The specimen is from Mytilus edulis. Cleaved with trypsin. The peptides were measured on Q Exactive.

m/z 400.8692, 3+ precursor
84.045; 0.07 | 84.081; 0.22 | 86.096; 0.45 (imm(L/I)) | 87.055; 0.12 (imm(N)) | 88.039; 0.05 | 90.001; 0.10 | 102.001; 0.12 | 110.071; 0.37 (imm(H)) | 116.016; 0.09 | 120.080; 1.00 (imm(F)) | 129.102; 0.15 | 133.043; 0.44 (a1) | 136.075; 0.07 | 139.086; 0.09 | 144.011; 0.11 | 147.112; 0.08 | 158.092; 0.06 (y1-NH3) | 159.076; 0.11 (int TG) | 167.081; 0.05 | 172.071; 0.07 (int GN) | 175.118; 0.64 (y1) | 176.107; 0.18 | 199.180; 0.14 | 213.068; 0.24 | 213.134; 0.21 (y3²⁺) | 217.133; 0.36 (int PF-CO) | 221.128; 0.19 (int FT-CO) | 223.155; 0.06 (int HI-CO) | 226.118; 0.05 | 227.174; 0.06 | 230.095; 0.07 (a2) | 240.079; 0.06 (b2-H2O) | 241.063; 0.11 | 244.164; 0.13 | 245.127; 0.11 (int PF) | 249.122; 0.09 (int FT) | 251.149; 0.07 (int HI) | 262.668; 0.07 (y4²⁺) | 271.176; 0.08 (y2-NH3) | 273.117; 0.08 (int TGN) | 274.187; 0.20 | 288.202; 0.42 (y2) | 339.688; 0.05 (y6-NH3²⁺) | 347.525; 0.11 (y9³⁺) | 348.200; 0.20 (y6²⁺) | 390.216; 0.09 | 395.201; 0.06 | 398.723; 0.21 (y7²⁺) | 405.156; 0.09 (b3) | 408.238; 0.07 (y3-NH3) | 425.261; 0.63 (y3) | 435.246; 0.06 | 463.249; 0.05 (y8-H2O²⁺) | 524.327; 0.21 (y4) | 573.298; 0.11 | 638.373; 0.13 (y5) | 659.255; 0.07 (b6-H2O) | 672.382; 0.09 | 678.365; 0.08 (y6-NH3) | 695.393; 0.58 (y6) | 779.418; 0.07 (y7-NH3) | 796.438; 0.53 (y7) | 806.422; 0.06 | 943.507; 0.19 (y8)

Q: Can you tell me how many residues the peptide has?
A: 10 residues.

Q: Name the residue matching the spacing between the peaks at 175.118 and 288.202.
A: The peaks are 113.084 apart, matching leucine or isoleucine (L/I) with residue mass 113.084.

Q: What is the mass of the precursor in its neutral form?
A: Result 1199.586 Da; calc: (m/z − 1.00728) × 3.

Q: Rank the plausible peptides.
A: C[Carbamidomethyl]PFTGNVHIR - confident, 99%